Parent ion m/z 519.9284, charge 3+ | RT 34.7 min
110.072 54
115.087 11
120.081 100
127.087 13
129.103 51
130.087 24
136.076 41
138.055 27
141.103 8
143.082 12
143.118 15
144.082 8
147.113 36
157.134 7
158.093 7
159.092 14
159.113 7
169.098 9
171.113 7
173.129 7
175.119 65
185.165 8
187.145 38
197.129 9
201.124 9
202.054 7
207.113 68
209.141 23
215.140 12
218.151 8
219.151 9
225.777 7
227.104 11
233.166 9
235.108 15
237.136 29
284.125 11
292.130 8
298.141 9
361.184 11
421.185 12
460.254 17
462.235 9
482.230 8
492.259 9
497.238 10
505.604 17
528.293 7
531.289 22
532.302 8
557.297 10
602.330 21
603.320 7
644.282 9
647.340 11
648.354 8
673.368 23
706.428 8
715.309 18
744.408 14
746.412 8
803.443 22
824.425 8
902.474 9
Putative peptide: AM(ox)PEAAGAVAAAAVADR, 99%
Mods: oxidation on M2
Elemental formula: C64H108N20O23S
Theoretical neutral mass: 1556.7617 Da
Share of listed intensity explained: 19%
Measured neutral mass: 1556.763 Da
Residues the ladder does not order: A1-E4, A5-G7, A15-D16
Fragment ions: y1-NH3 = 158.093 | y1 = 175.119 | y3 = 361.184 | y4 = 460.254 | y5 = 531.289 | y13^2+ = 557.297 | y6 = 602.330 | b7 = 644.282 | y7 = 673.368 | b8 = 715.309 | y8 = 744.408

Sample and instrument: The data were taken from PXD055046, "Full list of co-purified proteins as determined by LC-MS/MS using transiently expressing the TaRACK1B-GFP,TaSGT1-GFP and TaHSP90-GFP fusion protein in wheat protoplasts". Species: Triticum aestivum. Conditions of this sample: material: protoplasts; genotype: transient expression of TaSGT1-GFP; treatment: bait TaSGT1-GFP; time: 16 h after transfection; extract: immunoprecipitation eluate. Proteins were cut into peptides with trypsin. Note that fragmentation was by HCD.